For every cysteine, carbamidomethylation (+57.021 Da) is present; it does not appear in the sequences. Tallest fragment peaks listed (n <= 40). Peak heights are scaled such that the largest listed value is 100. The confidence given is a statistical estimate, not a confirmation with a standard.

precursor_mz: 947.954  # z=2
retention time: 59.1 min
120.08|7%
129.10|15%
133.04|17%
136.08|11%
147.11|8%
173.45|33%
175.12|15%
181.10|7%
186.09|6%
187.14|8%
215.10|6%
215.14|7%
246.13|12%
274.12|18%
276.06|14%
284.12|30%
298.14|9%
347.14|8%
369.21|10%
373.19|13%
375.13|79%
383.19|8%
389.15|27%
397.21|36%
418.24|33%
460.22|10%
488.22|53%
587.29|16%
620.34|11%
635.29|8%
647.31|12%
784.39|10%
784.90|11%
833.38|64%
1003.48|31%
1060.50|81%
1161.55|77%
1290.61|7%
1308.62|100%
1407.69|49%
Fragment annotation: 175.12: y1; 418.24: y4; 647.31: y6; 833.38: y8; 1003.48: y10; 1060.50: y11; 1161.55: y12; 1308.62: y13; 1407.69: y14; 215.10: b2; 375.13: b3; 488.22: b4; 587.29: b5; 1290.61: y13-H2O; 347.14: a3; 460.22: a4; 246.13: internal-CI-CO; 274.12: internal-CI; 276.06: internal-DC; 373.19: internal-CIV; 389.15: internal-DCI; 120.08: F immonium; 133.04: C(cam) immonium
Interpretation: VDCIVFTGGIGENDSGVR (confident)
Modified residues: only the fixed ones; Formula: C79H127N23O29S; Monoisotopic mass: 1893.8891 Da; Matched intensity: 77%; Backbone bonds with an ion: 11 of 17; Measured neutral mass: 1893.893 Da; Order not fixed by the main ion series: V1-D2, G9-I10, G11-E12, N13-D14, S15-V17

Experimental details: The study's record names Sulfurospirillum multivorans and Sulfurospirillum cavolei NBRC 109482. Protease: trypsin. MS/MS on Orbitrap Fusion, fragmentation by HCD.